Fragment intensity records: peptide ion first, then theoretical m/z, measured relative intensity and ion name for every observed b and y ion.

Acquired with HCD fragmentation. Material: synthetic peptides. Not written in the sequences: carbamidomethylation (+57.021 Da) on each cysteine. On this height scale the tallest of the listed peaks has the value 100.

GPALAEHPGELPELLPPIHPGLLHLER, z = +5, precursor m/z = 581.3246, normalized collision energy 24
155.081 3 b2+
226.119 4 b3+
339.203 2 b4+
460.270 47 y12+++
467.777 3 y8++
480.233 1 b10++
497.965 2 y13+++
536.307 2 y9++
536.775 3 b11++
585.301 2 b12++
611.024 5 y16+++
641.375 13 y11++
649.822 27 b13++
676.341 2 b7+
689.901 100 y12++
706.364 18 b14++
746.443 6 y13++
762.906 2 b15++
802.985 2 y14++
934.547 3 y8+
959.458 2 b10+
1072.542 6 b11+
1298.638 3 b13+

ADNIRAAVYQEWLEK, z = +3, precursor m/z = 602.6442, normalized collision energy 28
147.113 9 y1+
187.071 12 b2+
276.155 13 y2+
285.653 2 b5++
301.114 4 b3+
321.172 4 b6++
356.690 12 b7++
389.239 11 y3+
406.225 7 b8++
416.714 3 y6++
487.756 3 b9++
498.245 15 y7++
547.779 1 y8++
551.786 2 b10++
570.299 5 b5+
575.319 22 y4+
616.307 4 b11++
641.337 9 b6+
696.867 10 y11++
704.361 45 y5+
709.347 2 b12++
712.374 50 b7+
753.409 9 y12++
810.431 38 y13++
811.442 100 b8+
832.420 46 y6+
867.944 17 y14++
974.505 18 b9+
995.483 41 y7+
1094.552 7 y8+
1102.564 3 b10+
1231.607 5 b11+

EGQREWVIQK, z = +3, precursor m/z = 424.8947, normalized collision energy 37
147.113 70 y1+
194.631 5 y3++
275.171 84 y2+
388.255 100 y3+
471.231 14 b4+
487.324 46 y4+
600.274 14 b5+
786.353 8 b6+

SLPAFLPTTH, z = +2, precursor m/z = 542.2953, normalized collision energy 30
156.077 11 y1+
201.123 8 b2+
257.124 6 y2+
298.176 2 b3+
358.172 2 y3+
369.213 1 b4+
442.237 100 y8++
455.225 53 y4+
568.309 13 y5+
715.377 29 y6+
786.414 18 y7+
883.467 17 y8+

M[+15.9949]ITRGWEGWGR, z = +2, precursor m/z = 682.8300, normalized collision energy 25
175.119 20 y1+
475.241 100 y4+
847.385 40 y7+
890.419 80 b7+

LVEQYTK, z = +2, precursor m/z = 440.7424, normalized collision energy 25
147.113 3 y1+
213.160 24 b2+
248.160 4 y2+
342.202 1 b3+
384.200 3 y6++
411.224 5 y3+
539.282 7 y4+
668.325 100 y5+
767.393 29 y6+

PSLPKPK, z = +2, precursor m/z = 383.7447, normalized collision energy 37
147.113 13 y1+
185.092 26 b2+
244.166 100 y2+
298.176 3 b3+
372.261 5 y3+
469.313 16 y4+
523.324 2 b5+
582.397 4 y5+
669.429 9 y6+

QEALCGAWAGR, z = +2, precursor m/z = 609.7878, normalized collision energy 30
175.119 15 y1+
232.140 5 y2+
258.108 17 b2+
303.178 20 y3+
329.146 18 b3+
389.177 14 y7++
442.230 5 b4+
489.257 24 y4+
560.294 5 y5+
617.315 82 y6+
777.346 100 y7+
890.430 30 y8+
961.467 62 y9+
1090.510 7 y10+